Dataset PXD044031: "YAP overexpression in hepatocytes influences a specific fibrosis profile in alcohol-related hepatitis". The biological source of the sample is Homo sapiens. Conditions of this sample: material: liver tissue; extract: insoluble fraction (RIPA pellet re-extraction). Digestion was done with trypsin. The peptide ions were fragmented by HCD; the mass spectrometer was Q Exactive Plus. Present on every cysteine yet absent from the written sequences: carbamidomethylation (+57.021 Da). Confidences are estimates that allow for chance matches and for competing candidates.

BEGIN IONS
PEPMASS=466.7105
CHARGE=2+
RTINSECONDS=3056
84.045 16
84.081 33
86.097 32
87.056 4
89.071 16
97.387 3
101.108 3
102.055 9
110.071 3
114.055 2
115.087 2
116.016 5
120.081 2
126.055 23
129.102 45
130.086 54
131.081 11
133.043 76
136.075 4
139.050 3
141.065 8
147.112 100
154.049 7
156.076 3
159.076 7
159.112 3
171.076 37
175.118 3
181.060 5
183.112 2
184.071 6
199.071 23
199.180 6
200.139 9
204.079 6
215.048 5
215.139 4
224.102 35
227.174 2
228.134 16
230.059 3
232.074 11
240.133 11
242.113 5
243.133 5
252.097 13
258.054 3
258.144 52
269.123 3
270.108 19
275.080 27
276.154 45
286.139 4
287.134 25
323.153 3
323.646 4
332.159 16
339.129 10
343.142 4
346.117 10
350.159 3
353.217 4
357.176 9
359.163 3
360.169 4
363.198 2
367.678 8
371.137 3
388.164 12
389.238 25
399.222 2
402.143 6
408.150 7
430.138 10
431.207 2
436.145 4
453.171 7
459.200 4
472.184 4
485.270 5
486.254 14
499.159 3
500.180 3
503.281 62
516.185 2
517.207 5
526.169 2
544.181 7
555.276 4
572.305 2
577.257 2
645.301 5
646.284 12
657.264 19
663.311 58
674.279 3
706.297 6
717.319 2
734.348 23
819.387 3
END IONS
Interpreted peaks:
147.112: y1 +K
276.154: y2 +E
389.238: y3 +L
503.281: y4 +N
663.311: y5 +C
332.159: y5++
734.348: y6 +A
367.678: y6++
199.071: b2 +[Gln->pyro-Glu]-QS
270.108: b3 +A
430.138: b4 +C
544.181: b5 +N
657.264: b6 +L
129.102: y1-H2O
130.086: y1-NH3
258.144: y2-H2O
485.270: y4-H2O
486.254: y4-NH3
645.301: y5-H2O
646.284: y5-NH3
323.153: y5-H2O++
323.646: y5-NH3++
717.319: y6-NH3
359.163: y6-NH3++
181.060: b2-H2O
252.097: b3-H2O
526.169: b5-H2O
84.045: a1
171.076: a2
242.113: a3
402.143: a4
516.185: a5
131.081: int(SA-CO)
141.065: int(SA-H2O)
159.076: int(SA)
200.139: int(NL-CO)
204.079: int(AC-CO)
215.139: int(LE-CO)
228.134: int(NL)
232.074: int(AC)
243.133: int(LE)
275.080: int(CN)
346.117: int(ACN)
357.176: int(NLE)
388.164: int(CNL)
459.200: int(ACNL)
517.207: int(CNLE)
84.081: imm. K-NH3
86.097: imm. L/I
87.056: imm. N
101.108: imm. K
102.055: imm. E
133.043: imm. C(cam)
Top hit: [Gln->pyro-Glu]-QSACNLEK
Estimated confidence: 99%
Chemical formula: C37H61N11O15S; Explained intensity: 79%; Bond coverage: 6 of 7; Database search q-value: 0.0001; Source protein: Myosin-9 (MYH9, P35579); Species: Homo sapiens; Observed mass: 931.406 Da; Residues the ladder does not order: Q1-S2